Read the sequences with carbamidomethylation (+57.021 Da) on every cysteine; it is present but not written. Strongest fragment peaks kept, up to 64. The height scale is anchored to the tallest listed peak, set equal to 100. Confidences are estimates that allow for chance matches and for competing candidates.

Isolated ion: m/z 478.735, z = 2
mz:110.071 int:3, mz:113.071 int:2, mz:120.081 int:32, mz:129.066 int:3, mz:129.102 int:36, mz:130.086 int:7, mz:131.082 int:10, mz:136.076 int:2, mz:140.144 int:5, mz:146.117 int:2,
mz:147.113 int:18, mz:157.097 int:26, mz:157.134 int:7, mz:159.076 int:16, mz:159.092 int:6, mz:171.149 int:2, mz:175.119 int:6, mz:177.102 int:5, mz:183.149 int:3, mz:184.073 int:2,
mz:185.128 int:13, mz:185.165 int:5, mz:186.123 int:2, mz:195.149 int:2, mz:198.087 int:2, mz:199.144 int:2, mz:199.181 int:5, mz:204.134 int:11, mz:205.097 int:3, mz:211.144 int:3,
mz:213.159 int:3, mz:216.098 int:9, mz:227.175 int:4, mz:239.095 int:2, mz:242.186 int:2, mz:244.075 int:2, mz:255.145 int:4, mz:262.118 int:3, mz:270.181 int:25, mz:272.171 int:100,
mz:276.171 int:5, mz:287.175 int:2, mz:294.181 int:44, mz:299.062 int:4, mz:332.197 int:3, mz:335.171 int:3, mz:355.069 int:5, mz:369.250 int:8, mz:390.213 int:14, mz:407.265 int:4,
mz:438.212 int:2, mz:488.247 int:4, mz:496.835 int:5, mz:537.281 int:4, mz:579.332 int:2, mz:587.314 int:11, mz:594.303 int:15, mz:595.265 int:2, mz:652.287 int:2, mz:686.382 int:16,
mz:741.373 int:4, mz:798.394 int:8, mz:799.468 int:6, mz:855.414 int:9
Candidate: TGGFGFWGK [99%]
PTMs: none | Chemical formula: C47H61N11O11 | Calculated mass: 955.4552 Da | Share of listed intensity explained: 36% | Backbone bonds with an ion: 8 of 8 | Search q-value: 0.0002 | Protein: Molecular chaperone (DnaJ superfamily) (A0A0F7SR43) | Location: 542-550 | Species: Phaffia rhodozyma
Marked peaks: 147.11 is y1; 204.13 is y2; 390.21 is y3; 537.28 is y4; 594.30 is y5; 741.37 is y6; 798.39 is y7; 855.41 is y8; 159.08 is b2; 216.10 is b3; 129.10 is y1-H2O; 130.09 is y1-NH3; 186.12 is y2-H2O; 198.09 is b3-H2O; 131.08 is a2; 262.12 is int(GGF); 120.08 is immonium F; 159.09 is immonium W

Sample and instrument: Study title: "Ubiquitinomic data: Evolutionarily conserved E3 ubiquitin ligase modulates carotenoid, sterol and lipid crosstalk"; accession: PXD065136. The sample is from Phaffia rhodozyma. Experimental condition: strain: CBS 6938; genotype: wild type; material: cells; time: 12 h culture; extract: K-ε-GG ubiquitin remnant peptide enrichment. Protein cleavage by trypsin. Instrument and fragmentation method: Q Exactive HF-X, HCD.